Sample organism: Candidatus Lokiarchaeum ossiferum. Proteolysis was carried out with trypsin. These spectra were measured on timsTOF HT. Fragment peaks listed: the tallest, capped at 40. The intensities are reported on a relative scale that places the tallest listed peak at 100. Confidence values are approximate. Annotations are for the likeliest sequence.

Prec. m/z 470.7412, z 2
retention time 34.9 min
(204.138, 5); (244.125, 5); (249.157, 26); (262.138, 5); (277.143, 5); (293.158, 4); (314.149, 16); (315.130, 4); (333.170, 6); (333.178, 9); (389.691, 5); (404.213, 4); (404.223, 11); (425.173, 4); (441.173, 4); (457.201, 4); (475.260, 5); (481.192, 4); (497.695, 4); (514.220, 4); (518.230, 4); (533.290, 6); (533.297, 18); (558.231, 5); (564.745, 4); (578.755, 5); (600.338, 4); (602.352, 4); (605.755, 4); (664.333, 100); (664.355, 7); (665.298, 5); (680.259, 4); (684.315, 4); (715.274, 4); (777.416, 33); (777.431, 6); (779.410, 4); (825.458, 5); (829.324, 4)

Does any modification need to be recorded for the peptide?
No.

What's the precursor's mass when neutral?
Taking the proton mass 1.00728 off the m/z and then multiplying by 2 gives 939.468 Da.

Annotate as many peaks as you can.
244.125 = y2-H2O+, 249.157 = a2+, 262.138 = y2+, 333.178 = y3+, 533.290 = y5+, 664.333 = y6+, 777.416 = y7+

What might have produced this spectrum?
YLMSIADK
Match probability: 98%

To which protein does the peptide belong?
3-isopropylmalate dehydratase large subunit (NEF87_000074, A0ABY6HMI2), residues 111 to 118.

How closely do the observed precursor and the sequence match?
The m/z should be 470.7441 in theory, so the error is -6.1 ppm.